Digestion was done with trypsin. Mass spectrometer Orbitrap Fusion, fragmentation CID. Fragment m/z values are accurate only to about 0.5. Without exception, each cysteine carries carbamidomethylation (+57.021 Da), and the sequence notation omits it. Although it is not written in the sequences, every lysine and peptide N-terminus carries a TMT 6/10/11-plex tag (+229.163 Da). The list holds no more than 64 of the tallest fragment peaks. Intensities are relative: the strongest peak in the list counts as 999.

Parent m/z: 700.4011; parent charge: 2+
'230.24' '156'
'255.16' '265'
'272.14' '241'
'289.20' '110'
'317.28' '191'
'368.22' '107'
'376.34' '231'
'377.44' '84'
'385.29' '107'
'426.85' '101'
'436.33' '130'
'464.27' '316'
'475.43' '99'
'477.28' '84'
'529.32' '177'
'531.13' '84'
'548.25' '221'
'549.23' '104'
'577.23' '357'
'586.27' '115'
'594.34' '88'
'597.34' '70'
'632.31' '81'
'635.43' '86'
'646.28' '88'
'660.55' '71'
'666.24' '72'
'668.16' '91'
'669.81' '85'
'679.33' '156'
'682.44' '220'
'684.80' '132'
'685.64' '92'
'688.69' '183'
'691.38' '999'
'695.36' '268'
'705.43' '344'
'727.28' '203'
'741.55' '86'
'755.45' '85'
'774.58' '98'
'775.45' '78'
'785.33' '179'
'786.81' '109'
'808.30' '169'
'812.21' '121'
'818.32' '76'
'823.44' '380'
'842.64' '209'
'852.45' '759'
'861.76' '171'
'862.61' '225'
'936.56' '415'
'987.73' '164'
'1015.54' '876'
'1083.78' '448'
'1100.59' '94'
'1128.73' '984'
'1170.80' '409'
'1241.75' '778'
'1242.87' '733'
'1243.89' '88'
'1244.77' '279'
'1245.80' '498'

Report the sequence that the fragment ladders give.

The precursor m/z of 700.4011 at charge 2+ translates to a neutral mass of 1398.788 Da.

We read the y series from the C-terminus, starting from water plus a proton (19.018):
y2 272.14: +253.12 = possibly P + R
y3 385.29: +113.15 = L/I
y4 548.25: +162.96 = Y
y5 695.36: +147.11 = F
y6 823.44: +128.08 = Q
y7 936.56: +113.12 = L/I
y8 1083.78: +147.22 = F
From: last y ion; to: whole peptide (MH+); difference: 316.01 = S with the terminal +229.16

Reading the b ions from the N-terminus, with a proton (1.007) as the start:
b1 317.28: +316.27 = S with the terminal +229.16
b2 464.27: +146.99 = F
b3 577.23: +112.96 = L/I
b4 705.43: +128.20 = Q
b5 852.45: +147.02 = F
b6 1015.54: +163.09 = Y
b7 1128.73: +113.19 = L/I
Interval from the last b ion to the full peptide (MH+ less H2O): 253.05 = possibly P + R

Putting the steps together: SFLQFYL<gap 253.12>. This is not a full sequence. L stands for leucine or isoleucine, which have the same mass.

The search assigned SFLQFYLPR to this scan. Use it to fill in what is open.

253.12 = PR (calculated 253.154)
Its calculated mass is 1398.786 Da, and the precursor gives 1398.788.

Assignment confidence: firm, 99%
Matched peaks:
ion	m/z
parent-H2O++	691.38
b7	1128.73
b6	1015.54
b5	852.45
y8	1083.78
y7	936.56
y6	823.44
b3	577.23
b4	705.43
b2	464.27
y5	695.36
y2-NH3	255.16
y2	272.14
y4	548.25
b1	317.28
a2	436.33
a1	289.20
y3-NH3	368.22
y3	385.29
y4 isotope	549.23
a7	1100.59